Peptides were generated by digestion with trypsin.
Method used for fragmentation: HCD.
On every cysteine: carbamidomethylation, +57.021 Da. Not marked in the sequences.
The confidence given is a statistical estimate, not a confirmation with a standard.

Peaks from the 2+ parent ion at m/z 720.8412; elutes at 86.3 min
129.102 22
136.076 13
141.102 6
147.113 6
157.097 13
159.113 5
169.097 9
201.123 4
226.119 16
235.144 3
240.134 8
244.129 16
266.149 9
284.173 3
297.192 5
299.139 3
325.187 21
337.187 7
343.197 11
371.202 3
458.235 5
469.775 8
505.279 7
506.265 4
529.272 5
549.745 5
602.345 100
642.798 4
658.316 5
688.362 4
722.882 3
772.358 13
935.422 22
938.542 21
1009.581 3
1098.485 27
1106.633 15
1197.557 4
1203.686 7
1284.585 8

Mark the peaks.
y1 (147.113) | y2 (284.173) | y3 (371.202) | y4 (458.235) | y5 (529.272) | y6 (658.316) | y7 (772.358) | y8 (935.422) | y9 (1098.485) | y9^2 (549.745) | y10 (1197.557) | y11 (1284.585) | y11^2 (642.798) | b1 (157.097) | b2 (244.129) | b3 (343.197) | b4 (506.265) | b2-H2O (226.119) | b3-H2O (325.187) | a1 (129.102) | Imm-Y (136.076)

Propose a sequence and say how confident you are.
1) [Carbamyl]-ISVYYNEASSHK	highly likely, 85%

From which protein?
Tubulin beta-3 chain (TUBB3, Q13509), residues 47 to 58.

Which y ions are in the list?
y1, y2, y3, y4, y5, y6, y7, y8, y9, y10 and y11.

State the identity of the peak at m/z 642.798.
At m/z 642.798 the ion is y11^2, which denotes the last 11 residues (SVYYNEASSHK), charge 2+.

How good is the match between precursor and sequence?
The m/z should be 720.8413 in theory, so the error is -0.2 ppm.